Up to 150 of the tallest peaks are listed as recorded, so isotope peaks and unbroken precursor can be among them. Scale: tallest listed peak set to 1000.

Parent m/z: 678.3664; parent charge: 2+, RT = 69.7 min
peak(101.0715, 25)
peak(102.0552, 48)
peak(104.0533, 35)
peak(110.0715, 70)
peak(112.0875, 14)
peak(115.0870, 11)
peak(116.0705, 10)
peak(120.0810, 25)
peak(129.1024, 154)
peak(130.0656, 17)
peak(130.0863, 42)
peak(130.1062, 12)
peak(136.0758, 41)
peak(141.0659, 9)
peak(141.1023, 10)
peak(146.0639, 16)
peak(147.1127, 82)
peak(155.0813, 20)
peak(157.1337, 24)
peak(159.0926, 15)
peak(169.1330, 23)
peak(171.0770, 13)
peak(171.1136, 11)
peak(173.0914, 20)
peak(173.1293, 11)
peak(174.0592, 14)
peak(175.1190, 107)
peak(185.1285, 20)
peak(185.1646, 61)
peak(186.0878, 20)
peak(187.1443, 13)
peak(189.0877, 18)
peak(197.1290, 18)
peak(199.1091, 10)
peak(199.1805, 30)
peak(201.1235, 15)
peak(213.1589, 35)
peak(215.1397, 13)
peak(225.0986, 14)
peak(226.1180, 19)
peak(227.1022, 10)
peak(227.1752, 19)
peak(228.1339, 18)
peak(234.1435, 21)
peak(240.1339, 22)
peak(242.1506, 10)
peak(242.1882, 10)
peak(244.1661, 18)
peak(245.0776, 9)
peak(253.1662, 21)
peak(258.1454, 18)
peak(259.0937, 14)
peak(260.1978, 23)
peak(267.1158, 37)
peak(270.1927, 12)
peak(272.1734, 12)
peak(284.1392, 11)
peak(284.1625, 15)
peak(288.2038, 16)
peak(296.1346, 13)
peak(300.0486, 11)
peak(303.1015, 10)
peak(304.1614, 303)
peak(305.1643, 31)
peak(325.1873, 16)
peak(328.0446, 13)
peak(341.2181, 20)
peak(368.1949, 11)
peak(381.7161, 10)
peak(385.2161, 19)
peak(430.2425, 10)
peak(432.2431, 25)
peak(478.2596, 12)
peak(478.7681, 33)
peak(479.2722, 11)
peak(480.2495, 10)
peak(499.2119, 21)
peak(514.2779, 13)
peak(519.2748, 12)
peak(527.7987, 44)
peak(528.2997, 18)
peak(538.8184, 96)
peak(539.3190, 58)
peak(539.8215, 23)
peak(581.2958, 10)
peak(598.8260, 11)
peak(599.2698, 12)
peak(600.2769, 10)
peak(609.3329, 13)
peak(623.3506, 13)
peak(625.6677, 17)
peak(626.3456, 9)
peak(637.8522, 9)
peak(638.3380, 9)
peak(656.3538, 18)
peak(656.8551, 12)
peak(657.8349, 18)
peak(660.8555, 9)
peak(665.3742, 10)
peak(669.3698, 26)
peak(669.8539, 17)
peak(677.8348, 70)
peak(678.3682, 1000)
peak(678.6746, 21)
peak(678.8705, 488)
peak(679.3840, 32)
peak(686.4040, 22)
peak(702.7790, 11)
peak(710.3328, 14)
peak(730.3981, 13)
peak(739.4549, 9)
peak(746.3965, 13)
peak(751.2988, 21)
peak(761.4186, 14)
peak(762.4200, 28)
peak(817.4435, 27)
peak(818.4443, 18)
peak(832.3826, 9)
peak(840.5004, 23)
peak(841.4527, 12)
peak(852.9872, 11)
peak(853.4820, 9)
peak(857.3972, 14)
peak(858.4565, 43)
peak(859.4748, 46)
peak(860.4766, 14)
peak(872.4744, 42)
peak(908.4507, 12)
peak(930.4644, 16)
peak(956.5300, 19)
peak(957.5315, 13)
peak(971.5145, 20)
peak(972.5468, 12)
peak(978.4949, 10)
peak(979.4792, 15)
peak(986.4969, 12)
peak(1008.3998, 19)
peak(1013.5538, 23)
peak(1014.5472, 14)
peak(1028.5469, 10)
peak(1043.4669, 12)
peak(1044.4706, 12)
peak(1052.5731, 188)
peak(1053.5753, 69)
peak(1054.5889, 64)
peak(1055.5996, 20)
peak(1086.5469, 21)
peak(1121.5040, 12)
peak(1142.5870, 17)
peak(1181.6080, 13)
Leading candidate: LRDLGALTPDER [0.90]
Elemental formula: C57H98N18O20; Calculated monoisotopic mass: 1354.7205 Da; Precursor error: -1.6 ppm; Intensity explained: 47%; Bond coverage: 5 of 11; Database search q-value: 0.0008; From protein: Putative ATP-dependent RNA helicase DHX57 (DHX57, Q6P158); Precursor neutral mass: 1354.718 Da; Order not fixed by the main ion series: L1-R2, L4-T8, P9-D10
Interpreted peaks: immonium E = 102.06 | immonium R-NH3 = 112.09 | y1 = 175.12 | internal-LGA = 242.15 | b2-NH3 = 253.17 | b2 = 270.19 | y2 = 304.16 | y2 isotope = 305.16 | b3-NH3 = 368.19 | b3 = 385.22 | y4-NH3 = 499.21 | b6-NH3 = 609.33 | p-NH3++ = 669.85 | p++ = 678.37 | p++ isotope = 678.87 | b8 = 840.50 | y9 = 971.51 | b10 = 1052.57 | b10 isotope = 1053.58 | y10 = 1086.55 | b11 = 1181.61

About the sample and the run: Organisms in this study: Homo sapiens and Mus musculus. Digestion enzyme: trypsin. Data acquired on Q Exactive.